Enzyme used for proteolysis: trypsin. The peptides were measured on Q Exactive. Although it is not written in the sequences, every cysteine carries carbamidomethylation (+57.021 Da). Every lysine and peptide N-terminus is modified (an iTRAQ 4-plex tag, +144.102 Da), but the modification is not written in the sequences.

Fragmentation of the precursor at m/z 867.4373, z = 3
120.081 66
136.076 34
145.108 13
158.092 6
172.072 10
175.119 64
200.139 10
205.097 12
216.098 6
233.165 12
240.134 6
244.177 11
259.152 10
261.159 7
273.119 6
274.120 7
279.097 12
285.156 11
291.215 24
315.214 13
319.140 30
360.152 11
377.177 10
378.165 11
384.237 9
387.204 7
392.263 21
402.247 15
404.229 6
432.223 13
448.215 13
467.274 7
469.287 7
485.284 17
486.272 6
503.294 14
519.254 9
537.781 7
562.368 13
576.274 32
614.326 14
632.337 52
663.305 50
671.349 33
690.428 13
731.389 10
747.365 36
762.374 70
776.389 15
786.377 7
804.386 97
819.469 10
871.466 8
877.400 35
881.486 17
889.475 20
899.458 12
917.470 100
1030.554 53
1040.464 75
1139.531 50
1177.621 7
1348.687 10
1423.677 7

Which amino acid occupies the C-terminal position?
R = arginine.

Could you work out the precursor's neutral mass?
2599.290 Da, i.e. (m/z − 1.00728) × 3.

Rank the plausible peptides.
{"VASTEN[Deamidated]GIIFGNIVYDVSGAASDR": "very strong"}

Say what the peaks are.
ion	m/z
y1	175.119
y3	377.177
y4	448.215
y5	519.254
y6	576.274
y7	663.305
y8	762.374
y9	877.400
y10	1040.464
y11	1139.531
y14	1423.677
b1	244.177
b2	315.214
b3	402.247
b4	503.294
b5	632.337
b6	747.365
b7	804.386
b8	917.470
b9	1030.554
b10	1177.621
b12	1348.687
y1-NH3	158.092
y2-NH3	273.119
y3-NH3	360.152
y4-NH3^2	216.098
b3-H2O	384.237
b4-H2O	485.284
b5-H2O	614.326
b7-H2O	786.377
b8-H2O	899.458
a7	776.389
a8	889.475
int. GN	172.072
int. FG	205.097
int. IF-CO	233.165
int. IF	261.159
int. YD	279.097
int. GNI	285.156
int. FGN	319.140
int. VYD	378.165
int. IFGN	432.223
imm. F	120.081
imm. Y	136.076
intact tag	145.108

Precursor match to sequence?
By calculation the m/z is 867.4369, which means an error of +0.5 ppm.

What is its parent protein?
Coatomer subunit beta (Copb1, Q9JIF7), residues 791 to 814.

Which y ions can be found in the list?
y1, y3, y4, y5, y6, y7, y8, y9, y10, y11 and y14.